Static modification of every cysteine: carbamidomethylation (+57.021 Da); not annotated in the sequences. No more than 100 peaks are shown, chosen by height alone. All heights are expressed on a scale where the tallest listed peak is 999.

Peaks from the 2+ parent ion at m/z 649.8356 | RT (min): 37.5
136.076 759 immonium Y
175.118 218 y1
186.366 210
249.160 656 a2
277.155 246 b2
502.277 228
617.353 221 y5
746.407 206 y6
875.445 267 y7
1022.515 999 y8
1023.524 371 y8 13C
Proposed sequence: LYFEELSLER, near certain, 99%
PTMs: none | Chemical formula: C60H91N13O19 | Calculated mass: 1297.6554 Da | Intensity explained: 90% | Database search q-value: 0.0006 | Precursor neutral mass: 1297.657 Da | Residues the ladder does not order: L1-Y2, L6-E9

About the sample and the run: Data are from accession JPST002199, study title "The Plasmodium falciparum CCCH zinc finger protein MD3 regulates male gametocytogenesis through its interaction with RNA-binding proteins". Experimental condition: organism: Plasmodium falciparum. Proteolysis was carried out with trypsin. Fragmentation type: HCD.